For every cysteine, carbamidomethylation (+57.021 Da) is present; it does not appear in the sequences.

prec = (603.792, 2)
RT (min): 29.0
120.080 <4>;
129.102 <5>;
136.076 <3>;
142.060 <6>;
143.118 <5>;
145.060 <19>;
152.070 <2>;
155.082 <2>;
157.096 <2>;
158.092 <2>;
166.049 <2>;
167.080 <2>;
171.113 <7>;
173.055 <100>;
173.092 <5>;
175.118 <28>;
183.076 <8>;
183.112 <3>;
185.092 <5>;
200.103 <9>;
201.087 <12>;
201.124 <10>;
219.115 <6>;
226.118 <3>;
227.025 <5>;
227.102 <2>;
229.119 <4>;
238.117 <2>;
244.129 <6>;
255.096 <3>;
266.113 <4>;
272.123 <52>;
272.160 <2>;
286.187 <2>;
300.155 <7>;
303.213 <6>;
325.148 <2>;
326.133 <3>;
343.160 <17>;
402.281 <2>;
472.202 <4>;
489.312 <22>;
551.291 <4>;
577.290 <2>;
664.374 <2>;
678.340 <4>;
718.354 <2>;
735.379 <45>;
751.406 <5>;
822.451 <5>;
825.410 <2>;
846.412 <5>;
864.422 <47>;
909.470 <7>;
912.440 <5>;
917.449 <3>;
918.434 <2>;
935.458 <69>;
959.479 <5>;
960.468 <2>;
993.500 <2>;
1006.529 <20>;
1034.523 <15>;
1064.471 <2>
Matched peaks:
internal VA-CO 143.12
a(1) 145.06
y(1)-NH3 158.09
internal VA 171.11
b(1) 173.06
internal AE-CO 173.09
y(1) 175.12
internal AE-H2O 183.08
internal AE 201.09
a(2) 244.13
b(2) 272.12
y(2)-NH3 286.19
internal VAE 300.16
y(2) 303.21
b(3)-H2O 325.15
b(3) 343.16
y(3) 402.28
b(4) 472.20
y(4) 489.31
y(6)-NH3 718.35
y(6) 735.38
y(7)-H2O 846.41
y(7) 864.42
y(8)-H2O 917.45
y(8)-NH3 918.43
y(8) 935.46
y(9) 1034.52
First choice: [Carbamyl]-EVAEMDSVKR [90%]
PTMs: carbamylation on the N-terminus | Molecular formula: C48H83N15O19S | Calculated monoisotopic mass: 1205.5710 Da | Share of listed intensity explained: 76% | Bonds covered: 8 of 9 | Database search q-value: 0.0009 | Protein: Epiplakin (EPPK1, P58107) | Residues: 1556-1565 | Neutral mass: 1205.569 Da | Order taken from the database: M5-D6

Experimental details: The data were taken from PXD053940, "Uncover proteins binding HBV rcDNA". The sample derives from Homo sapiens. Sample details: strain: HepG2-NTCP-K7; material: cell extract; time: 5 min; extract: streptavidin bead pull-down, urea elution. Protease: trypsin. Instrument and fragmentation method: Orbitrap Exploris 480, HCD.